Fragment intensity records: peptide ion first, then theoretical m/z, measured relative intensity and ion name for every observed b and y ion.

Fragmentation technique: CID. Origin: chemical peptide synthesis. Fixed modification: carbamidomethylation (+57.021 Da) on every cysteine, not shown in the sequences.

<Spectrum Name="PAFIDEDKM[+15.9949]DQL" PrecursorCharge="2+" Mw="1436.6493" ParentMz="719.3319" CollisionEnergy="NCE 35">
<mz>260.16 316.17 375.19 383.18 429.25 458.72 505.21 522.22 532.24 544.28 561.75 589.76 635.29 650.32 653.78 670.81 673.32 765.34 788.35 894.39 916.44 1009.41 1063.48 1122.50 1178.50 1269.57 1306.56 1340.60</mz>
<intensity>3 21 1 1 13 3 4 5 4 27 4 23 15 14 100 6 18 14 21 22 12 45 6 18 21 15 1 4</intensity>
<label>"y2" "b3" "y3" "y6(2+)" "b4" "b8(2+)" "y8(2+)" "y4" "b9(2+)" "b5" "y9(2+)" "b10(2+)" "y10(2+)" "y5" "b11(2+)" "y11(2+)" "b6" "y6" "b7" "y7" "b8" "y8" "b9" "y9" "b10" "y10" "b11" "y11"</label>
</Spectrum>

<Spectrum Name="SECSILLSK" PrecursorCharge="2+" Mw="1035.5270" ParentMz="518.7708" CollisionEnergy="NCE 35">
<mz>217.08 234.14 347.23 377.11 410.73 460.31 464.14 475.25 573.40 577.23 660.43 690.31 803.40 820.46 890.43</mz>
<intensity>30 16 18 12 34 21 9 6 8 4 32 7 13 100 5</intensity>
<label>"b2" "y2" "y3" "b3" "y7(2+)" "y4" "b4" "y8(2+)" "y5" "b5" "y6" "b6" "b7" "y7" "b8"</label>
</Spectrum>

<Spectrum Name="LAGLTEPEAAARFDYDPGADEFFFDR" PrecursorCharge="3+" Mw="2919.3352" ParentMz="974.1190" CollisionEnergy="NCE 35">
<mz>355.23 437.21 456.28 584.28 585.32 600.77 658.28 721.87 731.35 739.81 797.33 803.40 811.42 860.39 870.86 882.46 909.44 937.95 948.91 953.49 984.43 1019.95 1024.53 1030.98 1046.46 1055.47 1103.48 1169.04 1180.63 1200.53 1233.04 1242.57 1283.56 1315.56 1316.11 1340.10 1368.61 1373.62 1404.13 1478.62 1720.82</mz>
<intensity>2 2 2 2 7 17 3 2 3 2 2 3 1 14 2 3 1 4 6 6 2 3 1 3 2 4 3 100 2 36 24 1 56 5 2 4 18 1 2 4 4</intensity>
<label>"b4" "y3" "b5" "y4" "b6" "y10(2+)" "y11(2+)" "b14(2+)" "y5" "y12(2+)" "y13(2+)" "b15(2+)" "b8" "y6" "y14(2+)" "b9" "b17(2+)" "b18(2+)" "y15(2+)" "b10" "y16(2+)" "y17(2+)" "b11" "b20(2+)" "y8" "y18(2+)" "y9" "b22(2+)" "b12" "y10" "y21(2+)" "b23(2+)" "y22(2+)" "y11" "b24(2+)" "y23(2+)" "y24(2+)" "b25(2+)" "y25(2+)" "y12" "b16"</label>
</Spectrum>

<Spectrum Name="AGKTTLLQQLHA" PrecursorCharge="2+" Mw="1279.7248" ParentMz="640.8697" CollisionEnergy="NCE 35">
<mz>227.11 257.16 340.20 343.22 358.21 459.26 462.27 468.26 471.27 512.79 527.82 572.34 576.84 596.32 605.35 685.42 709.40 813.48 822.48 923.53 941.54 1024.58 1054.63 1152.67</mz>
<intensity>11 7 7 2 9 6 3 11 2 3 3 31 27 100 18 31 46 17 26 38 6 41 22 7</intensity>
<label>"y2" "b3" "y3" "b7(2+)" "b4" "b5" "y8(2+)" "y4" "b9(2+)" "y9(2+)" "b10(2+)" "b6" "y10(2+)" "y5" "y11(2+)" "b7" "y6" "b8" "y7" "y8" "b9" "y9" "b10" "y10"</label>
</Spectrum>

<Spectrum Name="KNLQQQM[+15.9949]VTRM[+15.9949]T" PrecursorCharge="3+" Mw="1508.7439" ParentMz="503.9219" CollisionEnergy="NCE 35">
<mz>242.65 243.15 262.63 267.10 306.68 312.16 356.23 370.71 385.68 423.20 444.22 449.71 484.29 493.76 513.74 524.25 544.28 577.77 612.35 622.33 623.32 634.31 691.33 695.85 740.40 770.35 887.44 898.41</mz>
<intensity>3 5 3 6 8 6 20 31 26 29 92 45 40 45 18 100 15 22 28 32 98 11 6 46 17 37 6 2</intensity>
<label>"b4(2+)" "b2" "y4(2+)" "y2" "b5(2+)" "y5(2+)" "b3" "b6(2+)" "y6(2+)" "y3" "b7(2+)" "y7(2+)" "b4" "b8(2+)" "y8(2+)" "y4" "b9(2+)" "y9(2+)" "b5" "b10(2+)" "y5" "y10(2+)" "y11(2+)" "b11(2+)" "b6" "y6" "b7" "y7"</label>
</Spectrum>

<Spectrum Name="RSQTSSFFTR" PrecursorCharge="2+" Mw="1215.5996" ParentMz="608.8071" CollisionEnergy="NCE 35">
<mz>175.12 244.14 276.17 280.64 372.20 397.69 423.24 471.23 473.25 487.24 521.75 530.76 560.28 570.30 647.31 657.34 744.37 794.38 845.42 941.45 973.47 1042.50 1060.51</mz>
<intensity>19 5 17 3 17 3 12 3 9 5 16 39 20 44 27 25 22 88 25 72 31 73 100</intensity>
<label>"y1" "b2" "y2" "b5(2+)" "b3" "b7(2+)" "y3" "b8(2+)" "b4" "y8(2+)" "b9(2+)" "y9(2+)" "b5" "y4" "b6" "y5" "y6" "b7" "y7" "b8" "y8" "b9" "y9"</label>
</Spectrum>

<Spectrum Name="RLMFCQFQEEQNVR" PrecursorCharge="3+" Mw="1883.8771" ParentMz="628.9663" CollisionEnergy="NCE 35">
<mz>258.65 274.19 323.17 354.67 387.69 388.23 401.23 418.70 451.72 492.23 516.29 525.25 548.30 556.26 589.28 620.78 645.33 669.30 685.30 708.33 742.83 749.33 774.37 806.36 808.35 836.39 855.89 902.43 983.46 1049.50 1111.52 1240.56 1369.60</mz>
<intensity>4 13 2 5 8 30 15 7 25 64 46 24 34 79 7 87 55 16 45 12 8 45 76 43 4 50 100 49 18 10 16 4 2</intensity>
<label>"y4(2+)" "y2" "y5(2+)" "b5(2+)" "y6(2+)" "y3" "b3" "b6(2+)" "y7(2+)" "b7(2+)" "y4" "y8(2+)" "b4" "b8(2+)" "y9(2+)" "b9(2+)" "y5" "y10(2+)" "b10(2+)" "b5" "y11(2+)" "b11(2+)" "y6" "b12(2+)" "y12(2+)" "b6" "b13(2+)" "y7" "b7" "y8" "b8" "b9" "b10"</label>
</Spectrum>

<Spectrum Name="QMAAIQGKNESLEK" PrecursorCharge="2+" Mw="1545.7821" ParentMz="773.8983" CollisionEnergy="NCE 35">
<mz>260.11 276.16 331.14 389.24 402.18 476.27 515.26 516.77 573.31 579.78 605.31 608.83 636.32 643.32 644.35 700.85 709.87 719.36 828.44 847.45 904.47 942.48 1032.53 1071.53 1145.62 1158.56 1216.65 1271.64 1287.69 1400.68</mz>
<intensity>4 10 12 6 12 33 14 8 12 2 10 18 4 10 67 24 20 33 6 10 100 2 69 16 35 4 27 8 20 10</intensity>
<label>"b2" "y2" "b3" "y3" "b4" "y4" "b5" "y9(2+)" "y10(2+)" "b11(2+)" "y5" "y11(2+)" "b12(2+)" "b6" "y12(2+)" "b13(2+)" "y13(2+)" "y6" "b8" "y7" "y8" "b9" "y9" "b10" "y10" "b11" "y11" "b12" "y12" "b13"</label>
</Spectrum>

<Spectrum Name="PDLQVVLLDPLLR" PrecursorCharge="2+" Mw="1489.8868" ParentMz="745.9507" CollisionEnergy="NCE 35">
<mz>213.09 326.17 454.23 498.34 553.30 583.37 613.37 639.91 652.37 726.45 765.45 839.53 878.53 938.60 993.56 1037.67 1165.73 1203.70 1278.81 1316.78</mz>
<intensity>2 8 21 81 43 1 70 2 37 43 34 82 41 100 34 34 9 2 3 4</intensity>
<label>"b2" "b3" "b4" "y4" "b5" "y10(2+)" "y5" "y11(2+)" "b6" "y6" "b7" "y7" "b8" "y8" "b9" "y9" "y10" "b11" "y11" "b12"</label>
</Spectrum>

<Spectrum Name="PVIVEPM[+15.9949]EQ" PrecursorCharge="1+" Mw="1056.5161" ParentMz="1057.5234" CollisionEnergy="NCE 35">
<mz>310.21 409.28 423.15 520.21 538.32 635.38 649.25 748.32 782.41 861.40 911.45</mz>
<intensity>2 1 4 100 11 2 10 8 4 6 34</intensity>
<label>"b3" "b4" "y3" "y4" "b5" "b6" "y5" "y6" "b7" "y7" "b8"</label>
</Spectrum>

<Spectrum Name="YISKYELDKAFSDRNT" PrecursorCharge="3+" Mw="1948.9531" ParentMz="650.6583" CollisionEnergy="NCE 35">
<mz>277.15 328.18 364.19 390.21 469.74 505.24 506.75 527.25 570.80 583.79 592.27 606.32 679.85 729.85 739.34 780.88 784.39 793.89 810.37 837.41 858.93 893.95 897.47 915.95 938.47 1012.50 1140.59</mz>
<intensity>4 1 1 4 11 3 1 2 2 4 19 9 3 25 28 4 4 9 23 100 3 3 3 7 3 8 2</intensity>
<label>"b2" "b5(2+)" "b3" "y3" "y8(2+)" "y4" "b8(2+)" "y9(2+)" "b9(2+)" "y10(2+)" "y5" "b10(2+)" "b11(2+)" "y12(2+)" "y6" "b13(2+)" "b6" "y13(2+)" "y7" "y14(2+)" "b14(2+)" "y15(2+)" "b7" "b15(2+)" "y8" "b8" "b9"</label>
</Spectrum>

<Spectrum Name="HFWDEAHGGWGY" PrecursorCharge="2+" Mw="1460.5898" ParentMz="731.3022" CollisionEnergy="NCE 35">
<mz>239.10 285.13 425.18 438.69 462.19 471.21 482.20 490.70 519.21 539.22 586.24 589.24 612.25 640.77 662.77 676.28 715.28 747.32 786.32 876.36 923.38 980.40 991.39 1037.42 1177.47 1223.50 1280.52 1324.54</mz>
<intensity>3 73 9 1 7 9 3 8 32 10 32 11 79 77 6 29 20 18 23 27 46 13 26 21 100 2 2 30</intensity>
<label>"y2" "b2" "y3" "y8(2+)" "b7(2+)" "b3" "y4" "b8(2+)" "b9(2+)" "y5" "b4" "y10(2+)" "b10(2+)" "b11(2+)" "y11(2+)" "y6" "b5" "y7" "b6" "y8" "b7" "b8" "y9" "b9" "y10" "b10" "b11" "y11"</label>
</Spectrum>

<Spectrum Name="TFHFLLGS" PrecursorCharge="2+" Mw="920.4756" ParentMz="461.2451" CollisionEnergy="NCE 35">
<mz>163.07 249.12 276.16 380.21 386.18 408.72 410.72 533.25 536.31 646.33 759.42 816.44</mz>
<intensity>31 3 14 8 8 14 6 3 3 33 100 31</intensity>
<label>"y2" "b2" "y3" "b6(2+)" "b3" "b7(2+)" "y7(2+)" "b4" "y5" "b5" "b6" "b7"</label>
</Spectrum>

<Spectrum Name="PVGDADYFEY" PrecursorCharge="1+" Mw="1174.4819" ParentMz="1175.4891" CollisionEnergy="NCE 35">
<mz>369.18 440.21 458.19 555.24 621.26 718.30 807.32 865.37 979.37 994.42 1078.44</mz>
<intensity>30 24 6 66 4 39 4 41 8 100 3</intensity>
<label>"b4" "b5" "y3" "b6" "y4" "b7" "y6" "b8" "y8" "b9" "y9"</label>
</Spectrum>